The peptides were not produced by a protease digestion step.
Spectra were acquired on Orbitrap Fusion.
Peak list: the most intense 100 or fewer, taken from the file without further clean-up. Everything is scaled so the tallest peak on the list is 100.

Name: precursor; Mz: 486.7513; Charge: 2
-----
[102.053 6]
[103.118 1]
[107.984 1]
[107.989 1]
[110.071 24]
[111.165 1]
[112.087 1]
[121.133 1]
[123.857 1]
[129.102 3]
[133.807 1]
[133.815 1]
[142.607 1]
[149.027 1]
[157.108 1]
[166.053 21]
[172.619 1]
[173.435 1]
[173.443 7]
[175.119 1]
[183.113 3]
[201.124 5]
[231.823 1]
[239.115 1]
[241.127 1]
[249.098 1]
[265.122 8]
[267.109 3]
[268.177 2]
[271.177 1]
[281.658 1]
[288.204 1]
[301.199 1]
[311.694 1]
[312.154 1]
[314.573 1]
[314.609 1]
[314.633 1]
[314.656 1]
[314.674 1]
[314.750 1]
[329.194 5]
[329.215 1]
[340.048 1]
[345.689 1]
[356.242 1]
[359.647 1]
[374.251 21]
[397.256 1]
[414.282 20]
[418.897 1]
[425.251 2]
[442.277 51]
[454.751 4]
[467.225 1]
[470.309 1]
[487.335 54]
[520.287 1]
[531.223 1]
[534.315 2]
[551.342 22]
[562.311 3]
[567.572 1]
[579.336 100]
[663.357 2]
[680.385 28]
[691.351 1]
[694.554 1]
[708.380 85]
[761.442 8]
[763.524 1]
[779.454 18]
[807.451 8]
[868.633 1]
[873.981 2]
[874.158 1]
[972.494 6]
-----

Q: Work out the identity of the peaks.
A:
m/z 166.053: y1 +M[Oxidation]
m/z 265.122: y2 +V
m/z 531.223: y4 +HE
m/z 329.194: b3 +RTA
m/z 442.277: b4 +I
m/z 579.336: b5 +H
m/z 708.380: b6 +E
m/z 807.451: b7 +V
m/z 102.053: y1-CH4SO
m/z 201.124: y2-CH4SO
m/z 467.225: y4-CH4SO
m/z 241.127: b2-NH3
m/z 425.251: b4-NH3
m/z 562.311: b5-NH3
m/z 281.658: b5-NH3^2+
m/z 691.351: b6-NH3
m/z 345.689: b6-H2O^2+
m/z 301.199: a3
m/z 414.282: a4
m/z 551.342: a5
m/z 680.385: a6
m/z 779.454: a7
m/z 454.751: prec-CH4SO^2+
m/z 972.494: prec
m/z 239.115: int(HE-CO)
m/z 249.098: int(HE-H2O)
m/z 267.109: int(HE)
m/z 110.071: imm H
m/z 112.087: imm R-NH3

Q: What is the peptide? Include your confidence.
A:
  RTAIHEVM[Oxidation] | very high, 99%

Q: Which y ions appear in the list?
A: y1, y2 and y4.

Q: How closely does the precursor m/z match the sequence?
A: Theoretical m/z 486.7502; mass error +2.3 ppm.

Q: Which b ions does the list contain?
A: b3, b4, b5, b6 and b7.